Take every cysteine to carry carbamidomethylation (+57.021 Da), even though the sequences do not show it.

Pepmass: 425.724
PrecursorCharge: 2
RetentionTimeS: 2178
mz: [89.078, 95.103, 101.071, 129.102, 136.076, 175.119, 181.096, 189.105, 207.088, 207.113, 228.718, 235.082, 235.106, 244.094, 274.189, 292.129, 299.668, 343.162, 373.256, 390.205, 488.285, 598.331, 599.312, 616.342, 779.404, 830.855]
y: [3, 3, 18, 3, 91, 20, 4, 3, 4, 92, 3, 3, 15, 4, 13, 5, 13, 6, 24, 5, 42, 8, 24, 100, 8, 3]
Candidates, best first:
- AYQDVVR - 99%
Share of listed intensity explained: 95%
Neutral mass: 849.433 Da
Labelled peaks: [(101.07, "imm(Q)"), (136.08, "imm(Y)"), (175.12, "y1"), (207.11, "a2"), (235.11, "b2"), (244.09, "int. QD"), (274.19, "y2"), (292.13, "int. YQ"), (299.67, "y5-18(2+)"), (343.16, "int. QDV"), (373.26, "y3"), (390.21, "y6(2+)"), (488.29, "y4"), (598.33, "y5-18"), (599.31, "y5-17"), (616.34, "y5"), (779.40, "y6")]

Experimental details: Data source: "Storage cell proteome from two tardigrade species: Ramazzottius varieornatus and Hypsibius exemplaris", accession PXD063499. Species listed for the study: Ramazzottius varieornatus and Hypsibius exemplaris. Sample details: material: storage cells; treatment: starved 48 h. Enzyme: trypsin. For these measurements the instrument was Orbitrap Exploris 480 and fragmentation was done by HCD.